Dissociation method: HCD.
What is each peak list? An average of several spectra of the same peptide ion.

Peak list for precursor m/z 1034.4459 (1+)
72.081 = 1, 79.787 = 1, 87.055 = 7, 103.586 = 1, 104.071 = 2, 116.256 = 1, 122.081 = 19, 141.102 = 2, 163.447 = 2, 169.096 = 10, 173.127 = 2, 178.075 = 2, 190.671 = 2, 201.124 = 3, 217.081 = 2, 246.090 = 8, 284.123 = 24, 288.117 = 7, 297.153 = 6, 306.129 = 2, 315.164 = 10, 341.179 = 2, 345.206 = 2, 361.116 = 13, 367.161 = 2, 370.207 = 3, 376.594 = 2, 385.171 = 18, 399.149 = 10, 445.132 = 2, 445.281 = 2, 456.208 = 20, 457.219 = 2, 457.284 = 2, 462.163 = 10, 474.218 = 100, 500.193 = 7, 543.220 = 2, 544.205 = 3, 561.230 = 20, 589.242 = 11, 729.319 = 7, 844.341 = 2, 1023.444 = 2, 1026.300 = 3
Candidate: VTNMDPADTA
Conf.: very strong
Alternatives: none found
Modifications: none
Chemical formula: C41H67N11O18S
Theoretical neutral mass: 1033.4386 Da
Intensity explained: 82%
Stretches of unproven order: V1-T2, P6-A7, T9-A10
Fragment ions: 474.218: y_5, 284.123: internal DPA, 561.230: b_5, 456.208: y_5-H2O, 385.171: internal PADT, 361.116: internal NMD, 589.242: y_6, 399.149: internal DPAD, 315.164: b_3, 462.163: internal TNMD, 169.096: internal PA, 246.090: internal NM, 729.319: b_7, 87.055: immonium N, 288.117: y_3-H2O, 201.124: b_2, 544.205: b_5-NH3, 844.341: b_8, 217.081: internal DT, 306.129: y_3, 457.219: y_5-H2O 13C, 173.127: a_2, 141.102: internal PA-CO, 543.220: b_5-H2O, 72.081: immonium V